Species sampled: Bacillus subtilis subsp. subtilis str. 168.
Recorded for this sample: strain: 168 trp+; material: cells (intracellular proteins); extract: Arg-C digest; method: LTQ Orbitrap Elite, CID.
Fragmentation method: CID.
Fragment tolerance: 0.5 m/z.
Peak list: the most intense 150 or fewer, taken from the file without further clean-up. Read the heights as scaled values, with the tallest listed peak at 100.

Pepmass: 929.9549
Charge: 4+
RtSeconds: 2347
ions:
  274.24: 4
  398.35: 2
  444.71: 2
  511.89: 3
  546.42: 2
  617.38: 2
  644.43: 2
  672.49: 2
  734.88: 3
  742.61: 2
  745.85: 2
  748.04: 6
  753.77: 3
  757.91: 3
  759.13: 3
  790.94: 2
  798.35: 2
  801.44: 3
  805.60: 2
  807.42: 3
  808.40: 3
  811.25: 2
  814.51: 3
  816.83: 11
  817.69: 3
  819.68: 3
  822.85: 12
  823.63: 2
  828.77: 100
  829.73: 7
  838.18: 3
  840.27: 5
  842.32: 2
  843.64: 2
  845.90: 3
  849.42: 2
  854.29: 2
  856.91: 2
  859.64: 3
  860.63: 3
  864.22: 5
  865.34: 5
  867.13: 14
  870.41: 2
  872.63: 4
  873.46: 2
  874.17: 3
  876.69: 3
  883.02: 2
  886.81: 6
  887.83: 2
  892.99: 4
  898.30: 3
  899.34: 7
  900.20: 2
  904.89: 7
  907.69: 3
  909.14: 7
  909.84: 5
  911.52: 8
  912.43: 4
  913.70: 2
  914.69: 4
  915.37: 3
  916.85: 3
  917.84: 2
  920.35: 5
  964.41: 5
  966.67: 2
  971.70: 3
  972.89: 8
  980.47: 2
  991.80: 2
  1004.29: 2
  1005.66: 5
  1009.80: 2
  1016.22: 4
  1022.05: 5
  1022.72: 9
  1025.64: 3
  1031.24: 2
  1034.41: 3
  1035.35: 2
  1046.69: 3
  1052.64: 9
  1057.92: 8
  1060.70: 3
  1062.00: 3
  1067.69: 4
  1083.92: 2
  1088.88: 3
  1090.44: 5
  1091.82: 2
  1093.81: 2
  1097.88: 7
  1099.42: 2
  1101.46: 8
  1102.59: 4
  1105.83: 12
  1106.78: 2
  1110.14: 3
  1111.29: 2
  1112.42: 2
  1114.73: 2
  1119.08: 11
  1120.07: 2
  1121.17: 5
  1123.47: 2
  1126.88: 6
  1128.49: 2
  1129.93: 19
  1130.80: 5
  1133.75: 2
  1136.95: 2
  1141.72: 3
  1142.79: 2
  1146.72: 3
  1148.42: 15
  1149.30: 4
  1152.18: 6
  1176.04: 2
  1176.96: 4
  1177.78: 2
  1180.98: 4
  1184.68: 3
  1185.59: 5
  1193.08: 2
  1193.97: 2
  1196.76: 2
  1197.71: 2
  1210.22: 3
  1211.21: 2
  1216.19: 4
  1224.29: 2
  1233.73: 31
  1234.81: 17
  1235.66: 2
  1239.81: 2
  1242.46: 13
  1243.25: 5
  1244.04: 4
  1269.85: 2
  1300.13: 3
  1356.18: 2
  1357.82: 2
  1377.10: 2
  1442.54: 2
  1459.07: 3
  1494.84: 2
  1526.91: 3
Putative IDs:
- VYVSLKESVLDPQGSAVQHALHSM[+15.9949]TYN[+0.9840]EVQDVR | 35%
- VYVSLKESVLDPQGSAVQHALHSM[+15.9949]TYNEVQ[+0.9840]DVR | 25%
- VYVSLKESVLDPQGSAVQ[+0.9840]HALHSM[+15.9949]TYNEVQDVR | 20%
Localization is not certain.
Measured neutral mass: 3715.790 Da
Peak identities for the leading candidate:
m/z 274.24: y2
m/z 822.85: y22-H2O 3+
m/z 828.77: y22 3+ or b16-H2O 2+
m/z 867.13: y23 3+
m/z 1022.72: y17 2+
m/z 1052.64: y28 3+
m/z 1129.93: y20 2+
m/z 1233.73: b11
m/z 1234.81: b11 M+1
m/z 1242.46: y22 2+